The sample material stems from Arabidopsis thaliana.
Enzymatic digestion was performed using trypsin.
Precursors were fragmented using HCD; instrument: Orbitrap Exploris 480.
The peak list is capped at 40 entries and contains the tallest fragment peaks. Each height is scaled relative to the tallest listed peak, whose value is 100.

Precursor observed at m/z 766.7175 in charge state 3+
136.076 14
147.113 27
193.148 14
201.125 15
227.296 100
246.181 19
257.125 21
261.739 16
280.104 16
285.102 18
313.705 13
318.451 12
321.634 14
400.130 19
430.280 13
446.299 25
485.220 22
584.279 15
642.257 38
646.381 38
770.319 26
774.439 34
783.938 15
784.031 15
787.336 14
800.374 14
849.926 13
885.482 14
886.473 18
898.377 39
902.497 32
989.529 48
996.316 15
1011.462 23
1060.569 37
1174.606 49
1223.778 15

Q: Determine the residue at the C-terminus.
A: Lysine, i.e. K.

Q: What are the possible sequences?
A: M[+15.9949]HDLEQQIINASQQAESLVK
Conf.: 99%
Runners-up: none

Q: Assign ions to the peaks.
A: 147.113 (y1+); 201.125 (internal SL); 246.181 (y2+); 257.125 (internal QQ); 285.102 (b2+); 321.634 (b5++); 400.130 (b3+); 446.299 (y4+); 642.257 (b5+); 646.381 (y6+); 770.319 (b6+); 774.439 (y7+); 898.377 (b7+); 902.497 (y8+); 989.529 (y9+); 1011.462 (b8+); 1060.569 (y10+); 1174.606 (y11+)

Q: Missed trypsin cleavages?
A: Zero.